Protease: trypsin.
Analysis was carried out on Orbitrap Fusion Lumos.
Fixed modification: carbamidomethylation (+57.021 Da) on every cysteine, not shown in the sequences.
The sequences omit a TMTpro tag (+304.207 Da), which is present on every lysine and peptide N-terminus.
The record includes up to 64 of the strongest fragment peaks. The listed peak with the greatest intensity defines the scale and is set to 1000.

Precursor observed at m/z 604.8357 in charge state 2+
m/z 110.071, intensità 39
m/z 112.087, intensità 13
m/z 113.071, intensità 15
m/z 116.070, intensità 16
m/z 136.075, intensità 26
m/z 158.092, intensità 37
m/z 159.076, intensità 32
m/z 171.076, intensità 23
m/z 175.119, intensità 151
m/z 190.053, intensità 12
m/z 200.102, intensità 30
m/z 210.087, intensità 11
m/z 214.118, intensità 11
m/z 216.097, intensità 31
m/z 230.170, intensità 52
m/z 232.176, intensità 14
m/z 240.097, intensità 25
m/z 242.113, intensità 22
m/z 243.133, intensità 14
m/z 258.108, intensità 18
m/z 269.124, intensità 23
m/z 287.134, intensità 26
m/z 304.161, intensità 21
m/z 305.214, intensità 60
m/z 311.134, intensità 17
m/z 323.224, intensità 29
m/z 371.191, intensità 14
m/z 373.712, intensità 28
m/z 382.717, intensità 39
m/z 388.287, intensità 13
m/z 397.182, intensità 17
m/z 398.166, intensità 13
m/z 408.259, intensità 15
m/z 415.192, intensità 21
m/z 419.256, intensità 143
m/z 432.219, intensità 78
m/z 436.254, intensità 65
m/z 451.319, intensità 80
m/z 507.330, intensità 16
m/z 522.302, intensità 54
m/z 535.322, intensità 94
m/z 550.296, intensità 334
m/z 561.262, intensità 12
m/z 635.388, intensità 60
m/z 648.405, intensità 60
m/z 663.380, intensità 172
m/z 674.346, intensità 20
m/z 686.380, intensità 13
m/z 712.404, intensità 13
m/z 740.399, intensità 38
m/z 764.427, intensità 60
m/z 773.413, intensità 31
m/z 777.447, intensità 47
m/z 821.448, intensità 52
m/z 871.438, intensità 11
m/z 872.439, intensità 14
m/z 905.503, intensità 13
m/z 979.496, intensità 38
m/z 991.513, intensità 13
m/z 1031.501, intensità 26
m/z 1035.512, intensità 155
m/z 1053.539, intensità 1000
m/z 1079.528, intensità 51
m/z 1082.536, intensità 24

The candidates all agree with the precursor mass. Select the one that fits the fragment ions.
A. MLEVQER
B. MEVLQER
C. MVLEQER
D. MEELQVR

The answer is C. Ion types: b and y; matched: 7 for A, 7 for B, 11 for C and 3 for D.

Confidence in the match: 0.99
Ions assigned:
175.12	y1+
304.16	y2+
432.22	y3+
561.26	y4+
674.35	y5+
773.41	y6+
436.25	b1+
535.32	b2+
648.41	b3+
777.45	b4+
905.50	b5+
158.09	y1-NH3+
287.13	y2-NH3+
415.19	y3-NH3+
408.26	a1+
507.33	a2+
112.09	Imm-R-NH3
305.21	intact tag